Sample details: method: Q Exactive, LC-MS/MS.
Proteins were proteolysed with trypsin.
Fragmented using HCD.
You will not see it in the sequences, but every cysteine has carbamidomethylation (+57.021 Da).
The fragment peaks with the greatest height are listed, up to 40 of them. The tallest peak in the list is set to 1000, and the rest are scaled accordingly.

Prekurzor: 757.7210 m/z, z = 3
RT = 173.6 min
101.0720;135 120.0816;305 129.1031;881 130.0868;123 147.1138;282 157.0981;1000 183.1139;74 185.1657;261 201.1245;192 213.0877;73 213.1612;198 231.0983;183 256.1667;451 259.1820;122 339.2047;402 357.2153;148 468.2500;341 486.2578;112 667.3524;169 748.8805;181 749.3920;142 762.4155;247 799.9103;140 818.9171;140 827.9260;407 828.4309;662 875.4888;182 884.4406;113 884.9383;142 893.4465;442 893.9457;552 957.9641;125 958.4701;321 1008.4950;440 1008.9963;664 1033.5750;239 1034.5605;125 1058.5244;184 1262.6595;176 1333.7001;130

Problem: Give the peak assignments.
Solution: 147.1138 [y1 +K], 762.4155 [y7], 875.4888 [y8 +L], 1033.5750 [y10 +SA], 1262.6595 [y12 +TQ], 1333.7001 [y13 +A], 667.3524 [y13(2+)], 748.8805 [y14(2+) +Y], 827.9260 [y16(2+) +GT], 893.4465 [y17(2+) +M], 957.9641 [y18(2+) +E], 1008.4950 [y19(2+) +T], 157.0981 [b1 +(+43.01)-L], 256.1667 [b2 +V], 357.2153 [b3 +T], 486.2578 [b4 +E], 130.0868 [y1-NH3], 818.9171 [y16-H2O(2+)], 884.4406 [y17-H2O(2+)], 884.9383 [y17-NH3(2+)], 339.2047 [b3-H2O], 468.2500 [b4-H2O], 129.1031 [a1], 183.1139 [internal-VT-H2O], 201.1245 [internal-VT], 213.0877 [internal-TE-H2O], 231.0983 [internal-TE], 101.0720 [immonium Q], 828.4309 [y16(2+) 13C], 893.9457 [y17(2+) 13C], 1008.9963 [y19(2+) 13C]

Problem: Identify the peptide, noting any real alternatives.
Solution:
* (+43.01)-LVTEMGTYATQSALSSSRPTK: 99%

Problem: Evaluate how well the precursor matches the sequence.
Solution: The error is +8.8 ppm relative to the theoretical m/z of 757.7144.

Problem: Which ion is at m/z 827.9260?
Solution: Ion: y16(2+). m/z: 827.9260. Corresponds to the last 16 residues (GTYATQSALSSSRPTK), charge 2+.

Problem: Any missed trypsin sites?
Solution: None were missed.

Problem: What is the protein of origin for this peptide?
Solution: Coatomer subunit beta (COPB1, P53618), residues 514 to 534.